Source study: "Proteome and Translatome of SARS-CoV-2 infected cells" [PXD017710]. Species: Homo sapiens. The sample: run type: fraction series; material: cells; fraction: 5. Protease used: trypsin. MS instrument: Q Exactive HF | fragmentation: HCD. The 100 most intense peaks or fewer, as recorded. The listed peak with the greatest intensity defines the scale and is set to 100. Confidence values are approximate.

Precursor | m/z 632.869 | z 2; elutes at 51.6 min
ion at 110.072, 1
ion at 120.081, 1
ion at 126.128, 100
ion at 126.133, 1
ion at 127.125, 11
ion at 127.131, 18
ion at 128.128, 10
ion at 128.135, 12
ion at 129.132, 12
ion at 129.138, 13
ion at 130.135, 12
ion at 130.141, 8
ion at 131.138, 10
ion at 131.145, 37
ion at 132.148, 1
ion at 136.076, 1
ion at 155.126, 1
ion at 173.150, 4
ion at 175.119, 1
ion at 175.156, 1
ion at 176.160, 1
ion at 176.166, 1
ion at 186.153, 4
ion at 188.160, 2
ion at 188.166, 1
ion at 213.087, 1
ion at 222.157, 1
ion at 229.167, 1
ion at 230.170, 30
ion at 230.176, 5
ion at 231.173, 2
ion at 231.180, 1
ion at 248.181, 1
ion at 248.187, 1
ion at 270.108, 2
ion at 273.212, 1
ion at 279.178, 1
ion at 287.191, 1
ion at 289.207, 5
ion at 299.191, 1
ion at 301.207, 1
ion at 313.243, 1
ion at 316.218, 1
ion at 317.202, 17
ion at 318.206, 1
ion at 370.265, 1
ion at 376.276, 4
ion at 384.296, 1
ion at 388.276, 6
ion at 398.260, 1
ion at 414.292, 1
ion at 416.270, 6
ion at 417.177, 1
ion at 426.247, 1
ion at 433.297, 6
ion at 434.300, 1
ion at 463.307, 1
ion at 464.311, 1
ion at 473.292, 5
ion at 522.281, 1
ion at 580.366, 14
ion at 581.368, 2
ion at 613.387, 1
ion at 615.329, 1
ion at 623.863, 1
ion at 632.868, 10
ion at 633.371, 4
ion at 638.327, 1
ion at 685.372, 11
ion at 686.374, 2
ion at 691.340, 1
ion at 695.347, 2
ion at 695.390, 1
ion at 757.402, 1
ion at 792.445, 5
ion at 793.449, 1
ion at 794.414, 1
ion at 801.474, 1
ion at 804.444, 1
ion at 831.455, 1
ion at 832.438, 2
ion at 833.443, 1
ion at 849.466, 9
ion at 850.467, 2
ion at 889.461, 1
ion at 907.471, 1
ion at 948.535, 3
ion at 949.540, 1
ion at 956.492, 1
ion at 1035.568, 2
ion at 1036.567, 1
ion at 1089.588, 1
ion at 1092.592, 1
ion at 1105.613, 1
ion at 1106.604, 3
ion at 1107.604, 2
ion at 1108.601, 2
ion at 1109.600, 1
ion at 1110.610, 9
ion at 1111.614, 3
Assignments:
* 376.276 = y1
* 433.297 = y2
* 580.366 = y3
* 695.390 = y4
* 792.445 = y5
* 849.466 = y6
* 948.535 = y7
* 317.202 = b1
* 416.270 = b2
* 473.292 = b3
* 685.372 = b5
* 832.438 = b6
* 889.461 = b7
* 831.455 = y6-18
* 398.260 = b2-18
* 289.207 = a1
* 388.276 = a2
* 804.444 = a6
* 623.863 = precursor-18(2+)
* 632.868 = precursor(2+)
* 213.087 = internal PD
* 270.108 = internal GPD
* 417.177 = internal GPDF
* 120.081 = imm(F)
* 230.170 = cleaved tag
* 126.128 = reporter
* 126.133 = reporter
* 127.125 = reporter
* 127.131 = reporter
* 128.128 = reporter
* 128.135 = reporter
* 129.132 = reporter
* 129.138 = reporter
* 130.135 = reporter
* 130.141 = reporter
* 131.138 = reporter
* 131.145 = reporter
* 132.148 = reporter 13C
* 231.173 = cleaved tag 13C
* 318.206 = b1 13C
* 434.300 = y2 13C
* 581.368 = y3 13C
* 633.371 = precursor(2+) 13C
* 686.374 = b5 13C
* 793.449 = y5 13C
* 833.443 = b6 13C
* 850.467 = y6 13C
* 949.540 = y7 13C
Top hit: [+229.1629]-SVGPDFGK[+229.1629] [almost certain]
Calculated mass: 1263.7229 Da
Share of listed intensity explained: 85%
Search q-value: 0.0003
Neutral mass: 1263.723 Da